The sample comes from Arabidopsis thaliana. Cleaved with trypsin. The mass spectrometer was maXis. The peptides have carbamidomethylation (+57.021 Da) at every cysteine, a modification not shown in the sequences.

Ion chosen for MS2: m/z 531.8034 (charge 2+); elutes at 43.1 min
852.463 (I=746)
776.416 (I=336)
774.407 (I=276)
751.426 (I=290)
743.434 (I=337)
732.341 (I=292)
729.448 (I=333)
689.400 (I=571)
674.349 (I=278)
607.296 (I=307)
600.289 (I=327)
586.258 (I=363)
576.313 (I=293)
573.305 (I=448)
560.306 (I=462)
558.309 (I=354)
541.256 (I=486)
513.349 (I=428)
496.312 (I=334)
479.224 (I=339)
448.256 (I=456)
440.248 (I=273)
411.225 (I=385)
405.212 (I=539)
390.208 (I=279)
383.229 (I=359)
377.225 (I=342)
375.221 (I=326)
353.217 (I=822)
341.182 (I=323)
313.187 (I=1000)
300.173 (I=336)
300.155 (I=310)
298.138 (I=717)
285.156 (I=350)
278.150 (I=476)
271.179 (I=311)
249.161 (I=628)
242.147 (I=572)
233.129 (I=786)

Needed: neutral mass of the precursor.
The m/z less the proton mass (1.00728), all multiplied by 2, is 1061.592 Da.

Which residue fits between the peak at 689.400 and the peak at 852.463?
The residue mass of tyrosine (Y) is 163.063, which matches the gap of 163.063.

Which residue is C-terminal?
K, lysine.

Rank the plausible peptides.
1) LPYLQAVMK (0.99)

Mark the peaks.
278.150 → y2+
377.225 → y3+
448.256 → y4+
576.313 → y5+
689.400 → y6+
852.463 → y7+

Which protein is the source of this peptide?
Cytochrome P450, family 706, subfamily A, polypeptide 1 (CYP706A1, F4JLY4), residues 403 to 411 (not unique: other genes encoding it, 13).

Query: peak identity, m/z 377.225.
Ion: y3+. m/z: 377.225. Corresponds to the last 3 residues (VMK), charge 1+.